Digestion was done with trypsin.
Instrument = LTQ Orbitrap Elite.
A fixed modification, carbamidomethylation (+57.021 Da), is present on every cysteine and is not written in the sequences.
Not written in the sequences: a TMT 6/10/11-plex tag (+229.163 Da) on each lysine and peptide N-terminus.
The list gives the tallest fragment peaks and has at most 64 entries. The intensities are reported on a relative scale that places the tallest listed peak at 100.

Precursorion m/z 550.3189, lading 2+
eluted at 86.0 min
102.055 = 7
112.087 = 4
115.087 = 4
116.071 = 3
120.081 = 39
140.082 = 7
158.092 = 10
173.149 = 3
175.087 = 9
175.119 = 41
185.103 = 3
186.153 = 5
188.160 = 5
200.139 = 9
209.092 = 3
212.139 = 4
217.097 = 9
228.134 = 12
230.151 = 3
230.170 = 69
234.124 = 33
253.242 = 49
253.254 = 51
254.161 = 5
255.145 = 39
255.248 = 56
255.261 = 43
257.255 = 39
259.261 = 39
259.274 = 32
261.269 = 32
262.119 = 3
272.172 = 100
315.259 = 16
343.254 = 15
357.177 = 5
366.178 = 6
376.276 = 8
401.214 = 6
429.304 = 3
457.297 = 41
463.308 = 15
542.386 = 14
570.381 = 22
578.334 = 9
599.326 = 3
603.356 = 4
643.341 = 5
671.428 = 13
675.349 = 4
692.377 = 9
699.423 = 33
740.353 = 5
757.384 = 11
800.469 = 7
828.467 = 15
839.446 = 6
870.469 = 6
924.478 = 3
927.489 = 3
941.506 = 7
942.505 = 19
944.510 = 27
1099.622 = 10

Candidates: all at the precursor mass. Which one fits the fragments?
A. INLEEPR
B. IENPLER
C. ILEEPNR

Answer: A
Counting the matched b and y ions gives 10 for A, 3 for B and 3 for C.

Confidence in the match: 0.99
Fragment annotation: E immonium = 102.06 | R-NH3 immonium = 112.09 | y1-NH3 = 158.09 | y1 = 175.12 | intact tag = 230.17 | y2-H2O = 254.16 | y2-NH3 = 255.15 | y2 = 272.17 | a1 = 315.26 | b1 = 343.25 | internal-NLE = 357.18 | y3 = 401.21 | a2 = 429.30 | b2 = 457.30 | a3 = 542.39 | b3 = 570.38 | y5 = 643.34 | a4 = 671.43 | b4 = 699.42 | y6-NH3 = 740.35 | y6 = 757.38 | a5 = 800.47 | b5 = 828.47